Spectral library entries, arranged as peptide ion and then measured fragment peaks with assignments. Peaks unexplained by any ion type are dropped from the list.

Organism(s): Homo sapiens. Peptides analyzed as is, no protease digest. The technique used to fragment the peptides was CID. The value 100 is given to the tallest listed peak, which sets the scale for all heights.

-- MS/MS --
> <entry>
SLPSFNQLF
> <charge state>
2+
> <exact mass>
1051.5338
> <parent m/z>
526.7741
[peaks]
    166.086;40 y1
    173.129;16 a2
    201.123;13 b2
    279.170;39 y2
    356.193;91 int NQL
    407.229;20 y3
    521.271;7 y4
    532.277;45 b5
    646.321;24 b6
    668.341;16 y5
    687.346;18 int PSFNQL
    756.363;11 b7-18
    774.379;39 b7
    852.426;54 y7
    869.454;15 b8-18
    870.441;13 b8-17
    887.464;100 b8
Confidence: very high, 99%

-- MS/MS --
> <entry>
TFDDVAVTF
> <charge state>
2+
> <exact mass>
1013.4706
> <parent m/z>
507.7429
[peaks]
    166.086;15 y1
    201.123;4 int VT
    221.128;5 a2
    249.123;5 b2
    267.134;74 y2
    366.202;30 y3
    419.228;4 y4-18
    437.239;65 y4
    560.234;9 b5-18
    578.245;67 b5
    649.283;45 b6
    730.340;9 b7-18
    748.351;100 b7
    831.384;3 b8-18
    832.389;3 b8-18+i
    849.398;35 b8
Confidence: very high, 99%

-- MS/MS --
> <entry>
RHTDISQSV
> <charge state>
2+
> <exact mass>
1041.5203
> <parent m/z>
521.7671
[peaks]
    205.118;17 y2
    294.167;21 b2
    402.198;8 y4-18
    410.708;30 b7-18^2
    419.712;26 b7^2
    454.223;69 b8-18^2
    463.229;100 b8^2
    623.326;49 b5
    710.358;13 b6
    749.362;10 y7
    838.417;48 b7
Confidence: very high, 99%